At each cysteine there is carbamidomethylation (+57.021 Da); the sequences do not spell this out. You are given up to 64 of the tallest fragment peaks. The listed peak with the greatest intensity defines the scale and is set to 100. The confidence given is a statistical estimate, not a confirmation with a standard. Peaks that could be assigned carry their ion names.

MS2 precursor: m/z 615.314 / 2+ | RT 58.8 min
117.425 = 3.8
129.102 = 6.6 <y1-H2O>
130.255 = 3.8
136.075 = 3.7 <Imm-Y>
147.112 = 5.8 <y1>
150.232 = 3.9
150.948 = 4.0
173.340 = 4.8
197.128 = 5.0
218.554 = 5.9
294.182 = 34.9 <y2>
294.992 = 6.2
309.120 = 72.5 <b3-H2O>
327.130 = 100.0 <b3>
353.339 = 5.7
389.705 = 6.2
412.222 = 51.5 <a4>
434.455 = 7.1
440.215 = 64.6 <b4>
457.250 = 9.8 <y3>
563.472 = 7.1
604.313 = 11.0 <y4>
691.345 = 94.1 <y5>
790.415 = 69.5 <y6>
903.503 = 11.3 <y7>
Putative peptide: (-17.03)-QSQIVSFYFK (99%)
Modifications: cyclisation to pyroglutamate on the N-terminus | Molecular formula: C60H84N12O16 | Bonds covered: 7 of 9 | Protein's organism: Homo sapiens

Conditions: The sample is from Homo sapiens. Precursor fragmentation: HCD.